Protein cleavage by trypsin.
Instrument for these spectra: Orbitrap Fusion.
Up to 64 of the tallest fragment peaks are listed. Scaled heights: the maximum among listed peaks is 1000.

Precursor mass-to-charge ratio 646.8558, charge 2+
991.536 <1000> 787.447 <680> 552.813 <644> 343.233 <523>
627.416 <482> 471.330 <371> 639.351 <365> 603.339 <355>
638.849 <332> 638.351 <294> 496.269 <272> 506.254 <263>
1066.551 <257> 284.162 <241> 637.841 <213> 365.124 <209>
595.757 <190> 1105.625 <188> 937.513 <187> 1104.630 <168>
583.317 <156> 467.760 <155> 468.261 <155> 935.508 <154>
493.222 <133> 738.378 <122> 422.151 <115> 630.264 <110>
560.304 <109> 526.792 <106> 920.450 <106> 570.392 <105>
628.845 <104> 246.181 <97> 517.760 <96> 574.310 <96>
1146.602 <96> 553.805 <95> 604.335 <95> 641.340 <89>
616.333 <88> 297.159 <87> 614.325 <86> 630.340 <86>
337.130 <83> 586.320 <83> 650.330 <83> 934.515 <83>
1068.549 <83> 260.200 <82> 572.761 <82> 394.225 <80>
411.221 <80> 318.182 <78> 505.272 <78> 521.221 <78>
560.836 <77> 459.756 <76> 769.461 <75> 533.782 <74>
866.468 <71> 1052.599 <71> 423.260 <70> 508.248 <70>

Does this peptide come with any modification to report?
Yes, namely carbamidomethylation on C6.

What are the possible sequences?
#1 STLGFC(cam)GVKPVK | 99%

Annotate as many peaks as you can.
  246.181 y2
  284.162 b3-H2O
  318.182 LGF internal
  343.233 y3
  365.124 GFC(cam) internal
  394.225 y7^2
  422.151 GFC(cam)G internal
  467.760 y8^2
  468.261 y8^2 M+1
  471.330 y4
  496.269 y9^2
  506.254 b5
  552.813 y10^2
  570.392 y5
  603.339 y11^2
  627.416 y6
  637.841 precursor-H2O^2
  638.351 precursor-NH3^2
  638.849 precursor-NH3^2 M+1
  639.351 precursor-NH3^2 M+2
  787.447 y7
  934.515 y8
  991.536 y9
  1104.630 y10
  1105.625 y10 M+1
  1146.602 b11
Probable co-eluting peptide: KVEAWKEYLK, charge 2, m/z 647.36; its peaks: y3 423.260, b5 614.325, y6 866.468, y7 937.513, y8 1066.551